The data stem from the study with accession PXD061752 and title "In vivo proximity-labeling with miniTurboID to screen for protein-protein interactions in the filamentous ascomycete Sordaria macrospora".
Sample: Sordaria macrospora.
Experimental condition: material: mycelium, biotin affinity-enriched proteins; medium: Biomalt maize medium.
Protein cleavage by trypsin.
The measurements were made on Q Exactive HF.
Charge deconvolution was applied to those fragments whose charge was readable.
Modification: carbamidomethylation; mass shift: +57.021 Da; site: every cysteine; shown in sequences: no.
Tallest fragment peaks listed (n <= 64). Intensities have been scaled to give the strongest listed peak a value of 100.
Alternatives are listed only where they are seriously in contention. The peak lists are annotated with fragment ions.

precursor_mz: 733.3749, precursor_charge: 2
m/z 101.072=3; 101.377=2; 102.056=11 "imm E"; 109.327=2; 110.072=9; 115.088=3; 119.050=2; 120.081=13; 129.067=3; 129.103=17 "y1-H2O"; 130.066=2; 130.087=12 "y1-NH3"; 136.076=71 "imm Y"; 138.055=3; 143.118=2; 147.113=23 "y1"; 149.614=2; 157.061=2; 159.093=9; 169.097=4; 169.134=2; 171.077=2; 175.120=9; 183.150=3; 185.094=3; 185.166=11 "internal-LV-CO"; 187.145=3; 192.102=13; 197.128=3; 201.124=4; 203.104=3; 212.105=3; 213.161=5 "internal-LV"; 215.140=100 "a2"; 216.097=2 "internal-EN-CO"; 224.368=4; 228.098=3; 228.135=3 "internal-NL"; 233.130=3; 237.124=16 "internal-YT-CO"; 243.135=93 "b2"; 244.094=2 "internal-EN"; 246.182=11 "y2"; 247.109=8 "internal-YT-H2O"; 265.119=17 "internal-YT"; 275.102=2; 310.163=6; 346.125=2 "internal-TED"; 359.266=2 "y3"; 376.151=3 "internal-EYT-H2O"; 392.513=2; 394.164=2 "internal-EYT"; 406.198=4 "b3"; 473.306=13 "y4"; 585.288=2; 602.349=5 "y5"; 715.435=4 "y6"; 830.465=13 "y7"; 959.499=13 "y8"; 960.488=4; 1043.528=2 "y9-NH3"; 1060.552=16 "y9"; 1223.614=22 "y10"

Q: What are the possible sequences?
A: IEYTEDLENLVK
How sure: 99%
Runners-up: none

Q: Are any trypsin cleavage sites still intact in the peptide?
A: Missed cleavages: none.

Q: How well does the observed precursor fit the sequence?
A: The deviation from the calculated m/z of 733.3747 is +0.3 ppm.

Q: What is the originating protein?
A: RNB domain-containing protein (SMACR_07544, A0A8S8ZWR5), residues 1073 to 1084.

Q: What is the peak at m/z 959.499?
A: The annotation at m/z 959.499 is y8, which stands for the last 8 residues (EDLENLVK), charge 1+.